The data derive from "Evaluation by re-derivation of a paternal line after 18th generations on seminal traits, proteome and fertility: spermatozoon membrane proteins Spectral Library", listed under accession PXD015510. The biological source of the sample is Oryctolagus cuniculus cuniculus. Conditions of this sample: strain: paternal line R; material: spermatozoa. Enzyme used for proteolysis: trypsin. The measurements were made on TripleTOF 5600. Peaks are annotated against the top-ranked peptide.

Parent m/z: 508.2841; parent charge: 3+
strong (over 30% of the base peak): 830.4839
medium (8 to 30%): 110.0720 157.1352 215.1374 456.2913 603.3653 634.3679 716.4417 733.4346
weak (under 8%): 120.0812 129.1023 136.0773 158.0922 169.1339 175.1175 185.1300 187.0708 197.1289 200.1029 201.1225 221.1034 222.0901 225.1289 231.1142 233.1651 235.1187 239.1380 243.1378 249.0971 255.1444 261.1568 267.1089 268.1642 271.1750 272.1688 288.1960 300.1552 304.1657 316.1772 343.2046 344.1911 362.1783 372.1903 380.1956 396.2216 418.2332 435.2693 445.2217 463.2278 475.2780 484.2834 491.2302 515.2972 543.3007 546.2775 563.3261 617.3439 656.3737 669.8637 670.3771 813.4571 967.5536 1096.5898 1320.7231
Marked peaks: 110.07 H immonium, 120.08 F immonium, 157.14 a2, 158.09 y1-NH3, 169.13 internal PV-CO, 175.12 y1, 185.13 b2, 197.13 internal PV, 200.10 internal AQ, 235.12 internal HP, 249.10 internal EH-H2O, 267.11 internal EH, 268.16 internal PVA, 271.18 y2-NH3, 380.20 internal LEH, 396.22 internal PVAQ, 435.27 y3, 463.23 internal EHPV, 484.28 y8++, 563.33 y4, 617.34 y5-NH3, 634.37 y5, 656.37 internal PVAQFL, 669.86 y11++, 733.43 y6, 813.46 y7-NH3, 830.48 y7, 967.55 y8, 1096.59 y9, 1320.72 y11-H2O
Candidate sequences:
1) ALELEHPVAQFLR 99%
Calculated mass: 1521.8304 Da | Precursor mass error: +0.1 ppm | Intensity explained: 65% | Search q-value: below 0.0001 | Organism: Oryctolagus cuniculus